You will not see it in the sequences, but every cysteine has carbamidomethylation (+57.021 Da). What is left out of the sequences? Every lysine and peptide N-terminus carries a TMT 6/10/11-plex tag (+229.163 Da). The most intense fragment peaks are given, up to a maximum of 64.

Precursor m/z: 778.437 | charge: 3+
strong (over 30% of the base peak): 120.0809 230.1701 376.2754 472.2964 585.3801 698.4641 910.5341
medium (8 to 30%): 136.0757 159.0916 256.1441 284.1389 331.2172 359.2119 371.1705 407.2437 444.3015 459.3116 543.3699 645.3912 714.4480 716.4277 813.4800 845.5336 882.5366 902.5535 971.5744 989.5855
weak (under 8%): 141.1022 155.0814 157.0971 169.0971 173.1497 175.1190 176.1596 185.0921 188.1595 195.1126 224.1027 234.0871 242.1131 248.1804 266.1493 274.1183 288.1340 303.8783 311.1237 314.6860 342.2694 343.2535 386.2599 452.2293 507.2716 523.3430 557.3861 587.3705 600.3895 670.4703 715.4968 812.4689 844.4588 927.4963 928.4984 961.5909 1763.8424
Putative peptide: ELLLFGSPWSPPAWM[Oxidation]K, probability 0.40; ELLLFGSPW[Oxidation]SPPAWMK, probability 0.15; ELLLFGSPWSP[Oxidation]PAWMK, probability 0.15; ELLLFGSP[Oxidation]WSPPAWMK, probability 0.15; something else, probability 0.15
Peak annotations for the leading candidate: 120.0809 -> imm(F), 141.1022 -> internal PA-CO, 157.0971 -> internal SP-CO, 159.0916 -> imm(W), 169.0971 -> internal PA, 185.0921 -> internal SP, 195.1126 -> internal PP, 224.1027 -> internal GSP-H2O, 230.1701 -> intact tag, 242.1131 -> internal GSP, 256.1441 -> internal PW-CO, 266.1493 -> internal PPA, 274.1183 -> internal WS, 284.1389 -> internal PW, 331.2172 -> a1, 359.2119 -> b1, 371.1705 -> internal SPW, 376.2754 -> y1, 444.3015 -> a2, 452.2293 -> internal PPAW, 459.3116 -> y2-CH4SO, 472.2964 -> b2, 557.3861 -> a3, 585.3801 -> b3, 645.3912 -> y3-CH4SO, 670.4703 -> a4, 698.4641 -> b4, 716.4277 -> y4-CH4SO, 813.4800 -> y5-CH4SO, 845.5336 -> b5, 902.5535 -> b6, 910.5341 -> y6-CH4SO, 961.5909 -> a7, 971.5744 -> b7-H2O, 989.5855 -> b7

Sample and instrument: The sample: organism: Eulimnogammarus verrucosus; material: whole body; setting: lake littoral, field collected. Proteins were subjected to digestion with trypsin. Spectra were acquired on Q Exactive HF. Note that fragments of known charge are reported as if singly charged.